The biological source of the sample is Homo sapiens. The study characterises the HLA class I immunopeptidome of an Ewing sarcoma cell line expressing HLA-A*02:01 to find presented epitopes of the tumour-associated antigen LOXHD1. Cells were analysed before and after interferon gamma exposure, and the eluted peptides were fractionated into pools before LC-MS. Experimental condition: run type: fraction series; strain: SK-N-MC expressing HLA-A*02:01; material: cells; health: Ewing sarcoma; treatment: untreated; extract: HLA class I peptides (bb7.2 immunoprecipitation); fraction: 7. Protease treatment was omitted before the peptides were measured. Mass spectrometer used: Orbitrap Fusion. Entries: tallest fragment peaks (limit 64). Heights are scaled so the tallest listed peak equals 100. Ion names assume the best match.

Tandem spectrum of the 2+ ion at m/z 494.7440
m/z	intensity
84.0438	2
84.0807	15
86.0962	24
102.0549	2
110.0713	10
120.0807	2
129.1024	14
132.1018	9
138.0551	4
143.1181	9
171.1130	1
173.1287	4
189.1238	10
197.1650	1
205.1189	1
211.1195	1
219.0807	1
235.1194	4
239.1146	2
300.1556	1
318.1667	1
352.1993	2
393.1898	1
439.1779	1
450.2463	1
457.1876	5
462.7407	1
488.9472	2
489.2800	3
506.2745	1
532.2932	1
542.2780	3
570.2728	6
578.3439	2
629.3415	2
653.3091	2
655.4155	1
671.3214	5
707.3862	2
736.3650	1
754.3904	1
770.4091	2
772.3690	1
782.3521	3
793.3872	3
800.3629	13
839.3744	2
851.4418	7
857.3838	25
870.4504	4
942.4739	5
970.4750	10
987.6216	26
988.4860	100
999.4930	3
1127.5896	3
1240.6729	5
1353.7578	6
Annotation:
132.10,y1+
189.12,y2+
318.17,y3+
532.29,y5+
770.41,y7+
219.08,b2+
457.19,b4+
570.27,b5+
671.32,b6+
800.36,b7+
857.38,b8+
171.11,y2-H2O+
300.16,y3-H2O+
393.19,b4-CH4SO+
439.18,b4-H2O+
506.27,b5-CH4SO+
653.31,b6-H2O+
736.37,b7-CH4SO+
782.35,b7-H2O+
793.39,b8-CH4SO+
839.37,b8-H2O+
542.28,a5+
772.37,a7+
462.74,precursor-CH4SO++
988.49,precursor+
352.20,internal THI
84.04,imm(E-H2O)
86.10,imm(L/I)
102.05,imm(E)
110.07,imm(H)
Ranked matches: {"AM[+15.9949]THITEGI": "almost certain, 99%"}
Modifications: oxidation on M2
Calculated monoisotopic mass: 987.4695 Da
Error: +4.0 ppm
Intensity explained: 63%
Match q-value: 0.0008
Measured neutral mass: 987.473 Da
Residues the ladder does not order: A1-M2, T3-H4